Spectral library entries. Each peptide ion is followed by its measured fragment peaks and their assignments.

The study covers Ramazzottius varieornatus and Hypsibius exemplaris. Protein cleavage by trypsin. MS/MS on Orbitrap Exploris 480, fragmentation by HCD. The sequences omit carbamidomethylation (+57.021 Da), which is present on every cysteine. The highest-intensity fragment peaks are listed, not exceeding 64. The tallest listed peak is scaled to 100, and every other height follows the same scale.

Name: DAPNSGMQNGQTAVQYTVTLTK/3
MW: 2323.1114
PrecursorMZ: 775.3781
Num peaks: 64
173.093 6 TA internal
187.072 17 b2
212.103 33 PN internal
228.134 21 VQ internal
248.160 23 y2
269.125 6
283.104 8
299.135 15 PNS internal
300.131 9 QNG internal
361.244 15 y3
393.665 11
398.167 6 b4
402.178 7
447.223 6
462.293 43 y4
468.264 16 y8-18(2+)
474.235 6
485.205 8 b5
487.198 15 PNSGM internal
490.208 6
490.702 14
491.197 8
494.205 5
499.212 36
504.220 6
508.218 26
512.215 8
520.731 11
526.219 5
534.731 26
561.362 20 y5
583.734 8
592.246 10
601.248 6
615.258 19 PNSGMQ internal
627.760 6
662.409 49 y6
673.258 10 b7
729.302 8
786.321 15
801.316 9 b8
807.455 7 y7-18
825.472 99 y7
897.358 10 b9-18
898.350 5
914.382 12
915.364 7 b9
935.530 11 y8-18
936.507 35 y8-17
953.532 100 y8
972.386 6 b10
980.402 5
997.413 15
1015.422 5
1035.577 6 y9-17
1052.603 70 y9
1068.451 7
1069.469 9
1086.473 9
1123.636 36 y10
1184.463 6 b12-17
1224.688 38 y11
1272.532 7 b13
1409.765 6 y13
Conf.: 99%

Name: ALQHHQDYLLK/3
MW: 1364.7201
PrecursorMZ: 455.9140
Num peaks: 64
147.113 61 y1
157.133 100 a2
173.092 17
175.118 9
185.128 14 b2
187.108 16
201.087 19
221.103 5
248.114 10
249.098 18
260.197 37 y2
266.125 12 QH internal
275.125 9 HH internal
334.728 9
359.205 12
385.175 7
386.157 7
388.537 6
396.167 11
403.184 6 QHH internal
415.701 36 b7(2+)
432.236 10 b4-18
447.715 7
458.270 7
458.751 15 y7(2+)
459.271 12
461.713 9
475.263 10
483.232 22
497.234 24 b8(2+)
527.279 34 y8(2+)
536.341 7 y4
539.780 6
553.776 6 b9(2+)
573.790 6
582.300 32 y9-18(2+)
582.799 40 y9-17(2+)
591.304 6 y9(2+)
591.811 7 y9(2+) isotope
609.310 6
610.323 13 b10(2+)
611.315 10
628.260 6
629.246 8
647.846 14 y10(2+)
651.370 11 y5
657.303 7
692.368 6
697.301 8
710.388 7
759.341 6
770.388 7
779.443 19 y6
792.314 14
794.364 8
830.395 9 b7
904.390 6
905.391 15
907.446 6
916.489 36 y7
922.415 9
993.455 11 b8
1035.499 13
1106.552 6 b9
Conf.: 99%

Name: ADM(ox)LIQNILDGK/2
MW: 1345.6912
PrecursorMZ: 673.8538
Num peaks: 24
142.965 19
147.113 24 y1
191.103 20
193.518 21
203.741 19
204.135 55 y2
233.132 30
257.344 19
286.490 21
319.163 57 y3
334.107 100 b3
374.217 22
419.198 23 a4
432.248 42 y4
447.194 26 b4
498.787 23 y9-17(2+)
530.308 35
678.300 20
770.407 37 y7-17
787.430 68 y7
887.499 70
900.520 72 y8
1013.600 54 y9
1327.733 27
Conf.: 99%